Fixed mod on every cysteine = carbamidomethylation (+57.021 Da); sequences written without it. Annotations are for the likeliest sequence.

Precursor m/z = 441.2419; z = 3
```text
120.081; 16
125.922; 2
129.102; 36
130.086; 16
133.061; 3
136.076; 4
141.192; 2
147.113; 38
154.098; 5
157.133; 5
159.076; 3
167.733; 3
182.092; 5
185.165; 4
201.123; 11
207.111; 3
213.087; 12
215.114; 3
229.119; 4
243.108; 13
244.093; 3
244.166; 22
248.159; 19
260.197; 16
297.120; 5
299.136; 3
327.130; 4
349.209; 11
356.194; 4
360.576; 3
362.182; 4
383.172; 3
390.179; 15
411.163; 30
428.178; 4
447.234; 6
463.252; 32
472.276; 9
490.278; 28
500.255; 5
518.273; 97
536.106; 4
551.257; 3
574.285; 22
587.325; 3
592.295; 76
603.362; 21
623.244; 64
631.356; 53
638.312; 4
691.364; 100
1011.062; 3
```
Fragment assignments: y1 +K (147.11), y2 +T (248.16), y3 +T (349.21), y4 +N (463.25), y5 +E (592.30), y6 +V (691.36), b5 (447.23), b6 +A (518.27), b7 +I (631.36), y1-H2O (129.10), y1-NH3 (130.09), y5-H2O (574.29), b5-H2O++ (215.11), a6 (490.28), a7 (603.36), VE-CO internal (201.12), VE internal (229.12), GGGA internal (243.11), EN internal (244.09), immonium F (120.08)
Peptide candidates:
1. KFGGGAIVENTTK (confidence 0.99)
Modifications: none | Chemical formula: C58H96N16O19 | Theoretical neutral mass: 1320.7038 Da | Explained intensity: 70% | Cleavages seen: 8 of 12 | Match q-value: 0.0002 | Residues the ladder does not order: K1-G5

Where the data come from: Species in the dataset: Spodoptera frugiperda and Trichoplusia ni. Sample details: strain: High Five; material: cells; extract: tryptic peptides, high pH reversed-phase prefractionated; method: MaxQuant Andromeda peak list, HCD FTMS. Proteolysis: trypsin. Charge deconvolution was applied to those fragments whose charge was readable.